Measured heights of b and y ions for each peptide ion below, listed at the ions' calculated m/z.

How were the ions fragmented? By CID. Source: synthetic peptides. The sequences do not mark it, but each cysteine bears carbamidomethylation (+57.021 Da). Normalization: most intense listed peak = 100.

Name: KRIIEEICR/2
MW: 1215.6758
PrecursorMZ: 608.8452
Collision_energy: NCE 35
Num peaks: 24
175.1190 10 y1
285.2033 16 b2
289.1418 2 y4²⁺
320.7107 2 b5²⁺
335.1496 5 y2
353.6631 5 y5²⁺
385.2320 2 b6²⁺
398.2874 5 b3
410.2051 2 y6²⁺
441.7740 5 b7²⁺
448.2337 62 y3
466.7471 4 y7²⁺
511.3715 11 b4
521.7893 6 b8²⁺
544.7977 78 y8²⁺
577.2762 100 y4
640.4141 54 b5
706.3188 15 y5
769.4567 62 b6
819.4029 29 y6
882.5407 20 b7
932.4870 77 y7
1042.5714 14 b8
1088.5881 11 y8

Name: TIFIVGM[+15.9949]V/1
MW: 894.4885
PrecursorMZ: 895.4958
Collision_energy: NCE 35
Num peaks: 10
265.1216 3 y2
322.1431 10 y3
362.2074 29 b3
421.2115 54 y4
475.2915 47 b4
534.2956 38 y5
574.3599 67 b5
631.3813 28 b6
681.3640 100 y6
778.4167 92 b7

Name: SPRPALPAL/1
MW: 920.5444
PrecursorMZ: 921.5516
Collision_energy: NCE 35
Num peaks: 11
300.1918 12 y3
341.1932 24 b3
413.2758 4 y4
438.2459 2 b4
509.2831 11 b5
581.3657 19 y6
622.3671 32 b6
719.4199 20 b7
737.4669 100 y7
790.4570 32 b8
834.5196 13 y8